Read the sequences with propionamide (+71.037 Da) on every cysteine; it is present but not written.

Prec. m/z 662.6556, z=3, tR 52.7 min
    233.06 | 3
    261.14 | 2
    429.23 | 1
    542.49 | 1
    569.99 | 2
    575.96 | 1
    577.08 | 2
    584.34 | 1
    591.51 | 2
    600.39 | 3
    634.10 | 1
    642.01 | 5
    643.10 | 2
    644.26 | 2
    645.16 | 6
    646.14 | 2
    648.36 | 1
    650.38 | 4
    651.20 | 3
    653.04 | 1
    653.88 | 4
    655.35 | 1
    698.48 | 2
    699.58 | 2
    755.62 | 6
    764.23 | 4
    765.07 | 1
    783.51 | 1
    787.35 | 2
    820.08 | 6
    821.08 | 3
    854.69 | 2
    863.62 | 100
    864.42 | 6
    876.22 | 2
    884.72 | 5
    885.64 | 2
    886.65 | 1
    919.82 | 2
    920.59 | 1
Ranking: {"FISENLTSYINEDERR": "very likely"}
Elemental formula: C85H132N24O31; Calculated mass: 1984.9490 Da; Share of listed intensity explained: 53%; Bond coverage: 1 of 15; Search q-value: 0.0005; Precursor neutral mass: 1984.945 Da
Assigned peaks: 863.62 is y14 2+, 261.14 is b2, 233.06 is a2

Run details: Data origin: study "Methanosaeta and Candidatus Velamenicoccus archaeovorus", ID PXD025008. Sample details: run type: fraction series; organism: Methanosaeta and Candidatus Velamenicoccus archaeovorus (enrichment culture); material: cells; medium: methanogenic medium with limonene as carbon source; fraction: gel slice 01. The protein sample was treated with trypsin for digestion. Which instrument and fragmentation? LTQ Orbitrap Velos and CID. Fragments were measured at unit resolution, so match them within 0.5 m/z.